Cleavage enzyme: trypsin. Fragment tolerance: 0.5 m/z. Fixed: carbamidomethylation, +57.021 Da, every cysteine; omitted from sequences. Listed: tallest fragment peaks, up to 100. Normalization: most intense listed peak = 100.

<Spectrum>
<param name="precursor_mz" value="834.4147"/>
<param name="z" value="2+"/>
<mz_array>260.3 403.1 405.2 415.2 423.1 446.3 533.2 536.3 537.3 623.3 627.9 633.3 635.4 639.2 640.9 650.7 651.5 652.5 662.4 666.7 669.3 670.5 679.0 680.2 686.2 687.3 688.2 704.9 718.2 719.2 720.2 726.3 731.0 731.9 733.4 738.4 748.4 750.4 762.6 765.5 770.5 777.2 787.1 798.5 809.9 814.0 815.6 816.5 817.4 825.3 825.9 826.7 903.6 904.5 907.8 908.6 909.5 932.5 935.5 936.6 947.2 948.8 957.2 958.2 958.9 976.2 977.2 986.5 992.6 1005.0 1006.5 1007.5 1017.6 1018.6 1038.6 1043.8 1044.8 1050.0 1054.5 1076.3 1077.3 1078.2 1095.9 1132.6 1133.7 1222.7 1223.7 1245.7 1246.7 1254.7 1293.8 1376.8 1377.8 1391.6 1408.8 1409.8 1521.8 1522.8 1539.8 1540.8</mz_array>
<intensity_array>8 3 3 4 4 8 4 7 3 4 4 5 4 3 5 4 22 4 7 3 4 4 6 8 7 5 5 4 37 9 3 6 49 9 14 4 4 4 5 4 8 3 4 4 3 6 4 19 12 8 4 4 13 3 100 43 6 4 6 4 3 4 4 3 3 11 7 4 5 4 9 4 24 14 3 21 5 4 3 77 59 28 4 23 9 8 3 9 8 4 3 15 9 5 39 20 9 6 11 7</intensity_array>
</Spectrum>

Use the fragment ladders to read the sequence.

The precursor's neutral mass is 1666.815 Da, given m/z 834.4147 and charge 2+.

y series | from C-terminus | start H2O + H+ (19.018):
y2 260.3: +241.3 = tentatively K/Q + L/I, order unknown
y ion 446.3: +186.0 = tentatively W, or A + D, or E + G, or S + V, order unknown
y ion 662.4: +216.1 = tentatively D + T, or E + S, order unknown
y ion 733.4: +71.0 = A
y ion 903.6: +170.2 = tentatively A + V, or G + L/I, order unknown
y ion 1017.6: +114.0 = N
y ion 1132.6: +115.0 = D
y ion 1245.7: +113.1 = L/I
y ion 1376.8: +131.1 = M
y ion 1539.8: +163.0 = Y
MH+ - last y ion: 128.0 = K/Q

The b ladder begins at 1.007 (a proton) and is read from the N-terminus:
b ion 536.3: +535.3 = an open gap
b ion 651.5: +115.2 = D
b ion 765.5: +114.0 = N
b ion 935.5: +170.0 = tentatively A + V, or G + L/I, order unknown
b ion 1006.5: +71.0 = A
b ion 1222.7: +216.2 = tentatively D + T, or E + S, order unknown
b ion 1293.8: +71.1 = A
b ion 1408.8: +115.0 = D
b ion 1521.8: +113.0 = L/I
What remains between the final b ion and the whole peptide (MH+, less water)? 128.0 = K/Q

These singly charged ions give only part of the sequence: (K/Q)YMLDN[170.0]A[216.2]ADL(K/Q). Each L may be isoleucine.

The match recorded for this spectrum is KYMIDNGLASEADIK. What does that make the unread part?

- GL: calculated 170.106, observed 170.0
- SE: calculated 216.075, observed 216.2
The whole peptide comes to 1666.824 Da, against 1666.815 measured.

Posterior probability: 0.99
What each peak is:
| m/z | ion |
|---|---|
| 260.3 | y2 +IK |
| 446.3 | y4 +AD |
| 662.4 | y6 +SE |
| 733.4 | y7 +A |
| 903.6 | y9 +GL |
| 1017.6 | y10 +N |
| 1132.6 | y11 +D |
| 1245.7 | y12 +I |
| 1376.8 | y13 +M |
| 1539.8 | y14 +Y |
| 770.5 | y14(2+) |
| 536.3 | b4 |
| 651.5 | b5 +D |
| 765.5 | b6 +N |
| 935.5 | b8 +GL |
| 1006.5 | b9 +A |
| 1222.7 | b11 +SE |
| 1293.8 | b12 +A |
| 1408.8 | b13 +D |
| 1521.8 | b14 +I |
| 405.2 | b3-H2O |
| 633.3 | b5-H2O |
| 748.4 | b6-NH3 |
| 1391.6 | b13-NH3 |
| 825.3 | p-H2O(2+) |
| 537.3 | b4+i |
| 652.5 | b5+i |
| 904.5 | y9+i |
| 936.6 | b8+i |
| 1007.5 | b9+i |
| 1018.6 | y10+i |
| 1133.7 | y11+i |
| 1223.7 | b11+i |
| 1246.7 | y12+i |
| 1377.8 | y13+i |
| 1409.8 | b13+i |
| 1540.8 | y14+i |